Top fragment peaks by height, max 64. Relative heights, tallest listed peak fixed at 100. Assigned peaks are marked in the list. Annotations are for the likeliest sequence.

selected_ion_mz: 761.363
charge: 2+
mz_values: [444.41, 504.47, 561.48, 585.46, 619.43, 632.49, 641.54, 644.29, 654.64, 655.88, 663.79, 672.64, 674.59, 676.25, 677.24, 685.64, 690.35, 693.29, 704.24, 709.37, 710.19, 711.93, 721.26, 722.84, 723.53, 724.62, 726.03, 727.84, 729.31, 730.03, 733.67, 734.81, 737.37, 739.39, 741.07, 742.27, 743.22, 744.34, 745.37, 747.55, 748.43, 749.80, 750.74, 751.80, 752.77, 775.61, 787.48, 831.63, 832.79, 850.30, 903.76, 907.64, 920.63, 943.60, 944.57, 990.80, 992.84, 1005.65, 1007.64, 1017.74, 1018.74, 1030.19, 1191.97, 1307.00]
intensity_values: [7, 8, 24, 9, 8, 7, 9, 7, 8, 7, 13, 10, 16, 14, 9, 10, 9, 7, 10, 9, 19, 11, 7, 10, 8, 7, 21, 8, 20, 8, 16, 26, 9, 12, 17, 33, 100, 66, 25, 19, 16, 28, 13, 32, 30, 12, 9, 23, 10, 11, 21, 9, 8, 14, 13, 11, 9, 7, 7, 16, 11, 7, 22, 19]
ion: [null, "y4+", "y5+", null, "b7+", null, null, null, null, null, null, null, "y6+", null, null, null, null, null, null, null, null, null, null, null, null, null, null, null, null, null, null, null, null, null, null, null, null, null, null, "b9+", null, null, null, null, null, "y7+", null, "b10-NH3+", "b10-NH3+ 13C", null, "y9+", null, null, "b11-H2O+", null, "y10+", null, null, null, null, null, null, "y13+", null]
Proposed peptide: SQDSGGSGATLGESLR - near certain, 99%
Monoisotopic mass: 1520.7067 Da
Cleavages seen: 7 of 15
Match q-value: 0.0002
Measured neutral mass: 1520.711 Da

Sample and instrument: The sample material stems from Selaginella moellendorffii. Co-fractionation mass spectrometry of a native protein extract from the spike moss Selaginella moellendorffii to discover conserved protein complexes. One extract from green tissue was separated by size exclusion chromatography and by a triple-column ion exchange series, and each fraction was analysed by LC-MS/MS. The digest was prepared with trypsin. Instrument for these spectra: Orbitrap Fusion Lumos. Expect fragment mass errors of up to 0.5 m/z.